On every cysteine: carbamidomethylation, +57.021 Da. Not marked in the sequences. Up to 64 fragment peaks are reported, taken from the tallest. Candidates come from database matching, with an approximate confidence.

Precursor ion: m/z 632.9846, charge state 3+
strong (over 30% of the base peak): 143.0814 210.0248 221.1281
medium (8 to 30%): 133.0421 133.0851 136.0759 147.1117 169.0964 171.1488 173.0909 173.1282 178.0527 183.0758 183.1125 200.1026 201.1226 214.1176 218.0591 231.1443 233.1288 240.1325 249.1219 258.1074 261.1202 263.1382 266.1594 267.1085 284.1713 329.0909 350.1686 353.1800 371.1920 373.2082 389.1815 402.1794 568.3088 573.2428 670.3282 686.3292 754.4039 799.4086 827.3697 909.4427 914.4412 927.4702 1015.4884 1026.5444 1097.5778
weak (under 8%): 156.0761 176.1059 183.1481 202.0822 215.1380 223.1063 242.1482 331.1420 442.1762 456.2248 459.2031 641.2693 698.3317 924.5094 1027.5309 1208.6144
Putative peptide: AAAQGCLQAVQLLCEHK 0.99
Modifications: only the fixed ones
Formula: C79H133N25O25S2
Monoisotopic mass: 1895.9346 Da
Mass error: -1.4 ppm
Intensity explained: 27%
Bonds covered: 10 of 16
Source protein: Ankycorbin (Rai14, Q9EP71)
Protein positions: 126-142
Measured neutral mass: 1895.932 Da
Fragment ions: y_1 at 147.1117, y_2 at 284.1713, y_4 at 573.2428, y_5 at 686.3292, y_6 at 799.4086, y_7 at 927.4702, y_8 at 1026.5444, y_9 at 1097.5778, b_2 at 143.0814, b_3 at 214.1176, y_2-H2O at 266.1594, y_10-NH3 at 1208.6144, int. GCL at 331.1420, int. CLQ at 402.1794, int. QGCL at 459.2031, imm C(cam) at 133.0421

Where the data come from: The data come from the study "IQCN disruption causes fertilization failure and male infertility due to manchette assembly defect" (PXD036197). Sampled organism(s): Mus musculus. Testis lysates immunoprecipitated with calmodulin 1/2/3 antibody cross-linked to Protein A/G magnetic beads; eluents analysed by nanoLC-MS/MS on Q Exactive HF(-X), HCD; MaxQuant LFQ. Sample conditions: strain: C57BL/6J; material: testis; time: 8 weeks of age; extract: calmodulin immunoprecipitation eluate. Protein cleavage by trypsin. Instrument used: Q Exactive HF. Fragment m/z values are singly charged equivalents where a charge could be assigned, and as recorded otherwise.